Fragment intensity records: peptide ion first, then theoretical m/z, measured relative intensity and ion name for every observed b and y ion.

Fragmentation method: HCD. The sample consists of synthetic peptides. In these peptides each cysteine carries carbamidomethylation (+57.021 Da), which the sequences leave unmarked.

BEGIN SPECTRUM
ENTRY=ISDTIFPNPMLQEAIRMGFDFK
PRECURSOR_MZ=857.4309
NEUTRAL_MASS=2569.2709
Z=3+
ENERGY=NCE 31
| mass | norm. int. | annotation |
| --- | --- | --- |
| 147.113 | 11.86 | y1 |
| 201.123 | 25.93 | b2 |
| 294.181 | 47.83 | y2 |
| 316.150 | 11.51 | b3 |
| 409.208 | 4.52 | y3 |
| 417.198 | 59.03 | b4 |
| 530.282 | 12.28 | b5 |
| 556.277 | 2.76 | y4 |
| 613.298 | 4.56 | y5 |
| 671.335 | 3.65 | y11(2+) |
| 677.350 | 4.13 | b6 |
| 727.877 | 3.27 | y12(2+) |
| 744.339 | 4.47 | y6 |
| 793.397 | 2.35 | y13(2+) |
| 841.923 | 60.84 | y14(2+) |
| 898.945 | 11.30 | y15(2+) |
| 900.440 | 12.05 | y7 |
| 947.471 | 100.00 | y16(2+) |
| 1013.524 | 9.00 | y8 |
| 1021.005 | 75.34 | y17(2+) |
| 1077.547 | 5.73 | y18(2+) |
| 1084.561 | 6.47 | y9 |
| 1128.071 | 3.08 | y19(2+) |
| 1185.585 | 6.20 | y20(2+) |
| 1213.603 | 8.06 | y10 |
| 1229.101 | 5.83 | y21(2+) |
| 1341.662 | 9.44 | y11 |
| 1454.746 | 6.20 | y12 |
| 1585.786 | 2.05 | y13 |
| 1682.839 | 11.05 | y14 |
| 1893.935 | 2.56 | y16 |
END SPECTRUM

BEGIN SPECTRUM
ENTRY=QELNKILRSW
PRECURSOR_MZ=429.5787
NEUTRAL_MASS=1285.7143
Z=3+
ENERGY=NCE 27
| mass | norm. int. | annotation |
| --- | --- | --- |
| 205.097 | 3.68 | y1 |
| 258.108 | 1.91 | b2 |
| 281.161 | 0.63 | y4(2+) |
| 292.129 | 3.76 | y2 |
| 337.703 | 4.60 | y5(2+) |
| 371.193 | 0.94 | b3 |
| 401.750 | 8.26 | y6(2+) |
| 448.230 | 18.81 | y3 |
| 458.772 | 23.75 | y7(2+) |
| 485.235 | 0.84 | b4 |
| 498.303 | 0.88 | b8(2+) |
| 515.314 | 21.83 | y8(2+) |
| 541.819 | 5.56 | b9(2+) |
| 561.314 | 100.00 | y4 |
| 579.835 | 7.93 | y9(2+) |
| 613.330 | 1.83 | b5 |
| 674.398 | 36.25 | y5 |
| 802.493 | 4.95 | y6 |
| 916.536 | 2.26 | y7 |
END SPECTRUM

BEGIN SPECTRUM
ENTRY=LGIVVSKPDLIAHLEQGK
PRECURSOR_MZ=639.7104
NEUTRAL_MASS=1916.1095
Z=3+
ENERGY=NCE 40
| mass | norm. int. | annotation |
| --- | --- | --- |
| 147.113 | 100.00 | y1 |
| 171.113 | 96.68 | b2 |
| 204.134 | 44.31 | y2 |
| 284.197 | 83.59 | b3 |
| 332.193 | 30.20 | y3 |
| 356.193 | 19.53 | y6(2+) |
| 383.265 | 12.26 | b4 |
| 461.235 | 29.20 | y4 |
| 562.309 | 11.11 | y10(2+) |
| 574.320 | 36.38 | y5 |
| 610.835 | 43.43 | y11(2+) |
| 674.883 | 13.72 | y12(2+) |
| 711.378 | 47.85 | y6 |
| 718.399 | 18.42 | y13(2+) |
| 782.416 | 67.77 | y7 |
| 895.500 | 14.11 | y8 |
| 1220.663 | 61.08 | y11 |
END SPECTRUM

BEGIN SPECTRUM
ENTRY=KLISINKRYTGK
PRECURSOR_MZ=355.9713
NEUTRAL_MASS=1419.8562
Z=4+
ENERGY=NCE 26
| mass | norm. int. | annotation |
| --- | --- | --- |
| 147.113 | 4.30 | y1 |
| 204.134 | 5.90 | y2 |
| 242.186 | 2.55 | b2 |
| 251.485 | 0.55 | y6(3+) |
| 289.500 | 4.32 | y7(3+) |
| 305.182 | 2.39 | y3 |
| 312.677 | 3.65 | y5(2+) |
| 327.194 | 1.47 | y8(3+) |
| 355.270 | 5.73 | b3 |
| 376.724 | 18.52 | y6(2+) |
| 393.900 | 10.07 | y10(3+) |
| 425.591 | 3.03 | b11(3+) |
| 431.594 | 12.08 | y11(3+) |
| 433.746 | 64.11 | y7(2+) |
| 442.302 | 15.00 | b4 |
| 468.245 | 3.06 | y4 |
| 490.288 | 14.92 | y8(2+) |
| 533.804 | 100.00 | y9(2+) |
| 555.386 | 1.41 | b5 |
| 590.346 | 25.49 | y10(2+) |
| 624.346 | 6.48 | y5 |
| 752.441 | 3.91 | y6 |
| 866.484 | 4.89 | y7 |
| 979.568 | 0.38 | y8 |
END SPECTRUM

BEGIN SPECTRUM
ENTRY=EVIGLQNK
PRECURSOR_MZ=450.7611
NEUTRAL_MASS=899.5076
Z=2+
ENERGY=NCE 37
| mass | norm. int. | annotation |
| --- | --- | --- |
| 147.113 | 17.07 | y1 |
| 229.118 | 25.63 | b2 |
| 261.156 | 54.49 | y2 |
| 336.706 | 1.91 | y6(2+) |
| 389.214 | 19.17 | y3 |
| 502.298 | 14.14 | y4 |
| 559.320 | 100.00 | y5 |
| 672.404 | 35.21 | y6 |
END SPECTRUM

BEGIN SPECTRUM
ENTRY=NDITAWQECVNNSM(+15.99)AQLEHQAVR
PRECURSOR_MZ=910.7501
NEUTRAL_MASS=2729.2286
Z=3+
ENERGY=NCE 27
| mass | norm. int. | annotation |
| --- | --- | --- |
| 175.119 | 62.16 | y1 |
| 230.077 | 94.19 | b2 |
| 343.161 | 82.52 | b3 |
| 444.209 | 32.91 | b4 |
| 610.342 | 26.20 | y5 |
| 701.325 | 23.80 | b6 |
| 757.362 | 31.47 | y13(2+) |
| 886.912 | 44.68 | y15(2+) |
| 951.433 | 67.48 | y16(2+) |
| 1015.463 | 90.19 | y17(2+) |
| 1108.502 | 100.00 | y18(2+) |
| 1144.021 | 40.55 | y19(2+) |
| 1194.545 | 90.04 | y20(2+) |
END SPECTRUM

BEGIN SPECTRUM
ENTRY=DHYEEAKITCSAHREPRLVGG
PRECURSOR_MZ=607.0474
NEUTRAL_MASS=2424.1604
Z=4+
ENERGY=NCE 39
| mass | norm. int. | annotation |
| --- | --- | --- |
| 133.061 | 6.07 | y2 |
| 253.093 | 99.51 | b2 |
| 416.156 | 26.93 | b3 |
| 510.789 | 3.81 | y9(2+) |
| 545.199 | 17.72 | b4 |
| 546.307 | 6.04 | y10(2+) |
| 560.970 | 3.87 | y15(3+) |
| 589.823 | 17.25 | y11(2+) |
| 598.367 | 47.80 | y6 |
| 669.838 | 23.44 | y12(2+) |
| 674.242 | 14.58 | b5 |
| 720.362 | 100.00 | y13(2+) |
| 727.410 | 7.63 | y7 |
| 745.279 | 10.94 | b6 |
| 776.904 | 59.52 | y14(2+) |
| 840.952 | 9.45 | y15(2+) |
| 876.470 | 11.21 | y16(2+) |
| 940.992 | 6.87 | y17(2+) |
| 1005.513 | 4.06 | y18(2+) |
END SPECTRUM

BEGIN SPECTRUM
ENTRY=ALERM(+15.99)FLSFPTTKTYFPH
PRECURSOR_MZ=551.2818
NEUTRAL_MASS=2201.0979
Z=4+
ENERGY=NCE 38
| mass | norm. int. | annotation |
| --- | --- | --- |
| 156.077 | 88.82 | y1 |
| 185.128 | 15.25 | b2 |
| 235.640 | 1.24 | b4(2+) |
| 253.130 | 100.00 | y2 |
| 309.157 | 4.05 | b5(2+) |
| 364.522 | 3.03 | y9(3+) |
| 382.692 | 2.17 | b6(2+) |
| 396.706 | 3.76 | y6(2+) |
| 400.198 | 11.88 | y3 |
| 447.229 | 4.24 | y7(2+) |
| 470.272 | 6.87 | b4 |
| 497.753 | 7.92 | y8(2+) |
| 546.280 | 35.40 | y9(2+) |
| 547.289 | 6.06 | b14(3+) |
| 563.261 | 5.88 | y4 |
| 617.308 | 12.34 | b5 |
| 619.814 | 3.04 | y10(2+) |
| 663.330 | 2.30 | y11(2+) |
| 664.309 | 15.10 | y5 |
| 764.376 | 21.62 | b6 |
| 792.404 | 9.01 | y6 |
| 793.406 | 4.09 | y13(2+) |
| 877.460 | 2.60 | b7 |
| 893.452 | 10.91 | y7 |
| 964.492 | 3.34 | b8 |
| 994.499 | 6.44 | y8 |
| 1091.552 | 9.78 | y9 |
END SPECTRUM

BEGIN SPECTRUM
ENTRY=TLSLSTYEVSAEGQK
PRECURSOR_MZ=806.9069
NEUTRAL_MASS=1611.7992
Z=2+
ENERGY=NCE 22
| mass | norm. int. | annotation |
| --- | --- | --- |
| 147.113 | 6.83 | y1 |
| 215.139 | 40.11 | b2 |
| 302.171 | 19.82 | b3 |
| 332.193 | 22.47 | y3 |
| 415.255 | 7.27 | b4 |
| 461.235 | 15.69 | y4 |
| 502.287 | 6.71 | b5 |
| 532.273 | 17.91 | y5 |
| 619.305 | 49.95 | y6 |
| 699.841 | 29.17 | y13(2+) |
| 718.373 | 25.68 | y7 |
| 766.398 | 6.34 | b7 |
| 847.416 | 42.43 | y8 |
| 994.509 | 5.89 | b9 |
| 1010.479 | 51.46 | y9 |
| 1081.541 | 4.81 | b10 |
| 1111.527 | 50.24 | y10 |
| 1198.559 | 100.00 | y11 |
| 1281.621 | 5.83 | b12 |
| 1311.643 | 19.03 | y12 |
| 1398.675 | 65.23 | y13 |
END SPECTRUM

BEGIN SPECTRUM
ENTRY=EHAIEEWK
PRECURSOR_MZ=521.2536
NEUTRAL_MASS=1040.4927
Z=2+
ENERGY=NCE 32
| mass | norm. int. | annotation |
| --- | --- | --- |
| 147.113 | 44.63 | y1 |
| 267.109 | 96.14 | b2 |
| 333.192 | 100.00 | y2 |
| 338.146 | 48.88 | b3 |
| 388.203 | 0.34 | y6(2+) |
| 451.230 | 12.33 | b4 |
| 456.732 | 57.08 | y7(2+) |
| 462.235 | 17.88 | y3 |
| 580.273 | 18.10 | b5 |
| 591.277 | 32.28 | y4 |
| 704.361 | 33.08 | y5 |
| 709.315 | 15.72 | b6 |
| 775.398 | 83.15 | y6 |
| 895.394 | 2.06 | b7 |
| 912.457 | 1.40 | y7 |
END SPECTRUM

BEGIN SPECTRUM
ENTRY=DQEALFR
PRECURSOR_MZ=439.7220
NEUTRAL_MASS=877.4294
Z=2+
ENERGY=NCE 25
| mass | norm. int. | annotation |
| --- | --- | --- |
| 175.119 | 9.05 | y1 |
| 244.093 | 42.31 | b2 |
| 322.187 | 25.10 | y2 |
| 373.135 | 8.37 | b3 |
| 382.208 | 1.61 | y6(2+) |
| 435.271 | 25.68 | y3 |
| 444.173 | 3.02 | b4 |
| 506.309 | 50.68 | y4 |
| 557.257 | 0.45 | b5 |
| 635.351 | 100.00 | y5 |
END SPECTRUM

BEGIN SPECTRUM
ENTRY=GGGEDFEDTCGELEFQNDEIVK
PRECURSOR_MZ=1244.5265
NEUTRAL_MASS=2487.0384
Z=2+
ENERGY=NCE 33
| mass | norm. int. | annotation |
| --- | --- | --- |
| 115.050 | 12.59 | b2 |
| 147.113 | 45.68 | y1 |
| 246.181 | 63.67 | y2 |
| 301.114 | 30.69 | b4 |
| 359.265 | 23.62 | y3 |
| 416.141 | 39.97 | b5 |
| 488.308 | 44.95 | y4 |
| 563.210 | 36.79 | b6 |
| 603.335 | 45.78 | y5 |
| 692.252 | 19.51 | b7 |
| 717.378 | 67.82 | y6 |
| 845.436 | 56.59 | y7 |
| 908.327 | 19.37 | b9 |
| 992.505 | 100.00 | y8 |
| 1121.547 | 58.20 | y9 |
| 1234.631 | 60.60 | y10 |
| 1420.695 | 51.51 | y12 |
| 1580.726 | 21.39 | y13 |
END SPECTRUM

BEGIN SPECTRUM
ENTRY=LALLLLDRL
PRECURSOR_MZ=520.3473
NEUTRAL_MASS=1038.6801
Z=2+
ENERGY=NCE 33
| mass | norm. int. | annotation |
| --- | --- | --- |
| 132.102 | 19.59 | y1 |
| 185.128 | 62.16 | b2 |
| 288.203 | 18.03 | y2 |
| 298.213 | 49.10 | b3 |
| 403.230 | 23.75 | y3 |
| 411.297 | 13.32 | b4 |
| 516.314 | 58.69 | y4 |
| 629.398 | 100.00 | y5 |
| 742.482 | 87.89 | y6 |
| 855.566 | 59.08 | y7 |
| 926.603 | 27.61 | y8 |
END SPECTRUM